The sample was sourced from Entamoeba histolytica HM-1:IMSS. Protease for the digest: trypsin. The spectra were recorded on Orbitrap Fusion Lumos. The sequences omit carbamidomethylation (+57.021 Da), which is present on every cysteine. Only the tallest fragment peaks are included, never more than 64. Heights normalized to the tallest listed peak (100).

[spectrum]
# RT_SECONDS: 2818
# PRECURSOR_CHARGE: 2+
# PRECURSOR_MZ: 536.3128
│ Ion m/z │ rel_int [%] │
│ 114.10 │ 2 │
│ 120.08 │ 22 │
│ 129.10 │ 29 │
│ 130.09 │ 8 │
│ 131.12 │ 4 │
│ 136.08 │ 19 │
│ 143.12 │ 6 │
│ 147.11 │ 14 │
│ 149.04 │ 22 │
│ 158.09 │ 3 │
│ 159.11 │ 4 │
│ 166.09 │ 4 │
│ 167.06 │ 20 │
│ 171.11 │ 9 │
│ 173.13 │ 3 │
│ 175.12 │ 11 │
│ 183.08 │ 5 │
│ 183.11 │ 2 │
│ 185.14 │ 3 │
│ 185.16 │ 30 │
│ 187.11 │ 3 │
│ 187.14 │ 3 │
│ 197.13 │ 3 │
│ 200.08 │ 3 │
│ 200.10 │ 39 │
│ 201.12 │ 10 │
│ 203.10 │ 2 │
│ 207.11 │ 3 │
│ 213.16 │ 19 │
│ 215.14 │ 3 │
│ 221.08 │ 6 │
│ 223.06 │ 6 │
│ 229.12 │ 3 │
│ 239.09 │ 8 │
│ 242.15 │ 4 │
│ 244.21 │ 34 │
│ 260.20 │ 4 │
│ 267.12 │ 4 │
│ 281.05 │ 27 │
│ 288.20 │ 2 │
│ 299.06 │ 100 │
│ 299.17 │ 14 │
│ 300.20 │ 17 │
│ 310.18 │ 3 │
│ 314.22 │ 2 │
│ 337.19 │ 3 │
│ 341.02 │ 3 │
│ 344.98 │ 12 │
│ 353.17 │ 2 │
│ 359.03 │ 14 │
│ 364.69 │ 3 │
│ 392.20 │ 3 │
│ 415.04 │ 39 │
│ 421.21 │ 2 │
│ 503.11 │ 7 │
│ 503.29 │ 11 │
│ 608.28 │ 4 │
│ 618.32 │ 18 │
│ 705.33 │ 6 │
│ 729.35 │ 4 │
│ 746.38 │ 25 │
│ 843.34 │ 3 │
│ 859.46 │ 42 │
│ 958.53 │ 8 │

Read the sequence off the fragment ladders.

Precursor m/z 536.3128 at 2+ works out to 1070.611 Da neutral mass.

In the y series, reading runs from the C-terminus and begins at water plus a proton (19.018):
y1 175.12: +156.10 = R
y2 288.20: +113.08 = L/I
y4 503.29: +215.09 = a gap that could be N + T, or Q + S
y5 618.32: +115.03 = D
y6 746.38: +128.06 = Q
y7 859.46: +113.08 = L/I
y8 958.53: +99.07 = V
From the final y ion to the full peptide (MH+): 113.09 = L/I

Combined: LVLQD[gap 215.09]LR. These steps give only the mass of each gap. Leu and Ile weigh the same, so both are written L.

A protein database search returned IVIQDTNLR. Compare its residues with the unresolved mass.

- TN: calculated 215.091, observed 215.09
Total: 1070.608 Da calculated, 1070.611 Da from the precursor.

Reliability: 99%
Interpreted peaks:
  158.09 y1-NH3
  175.12 y1
  185.16 a2
  213.16 b2
  288.20 y2
  364.69 y6-H2O^2+
  503.29 y4
  618.32 y5
  729.35 y6-NH3
  746.38 y6
  859.46 y7
  958.53 y8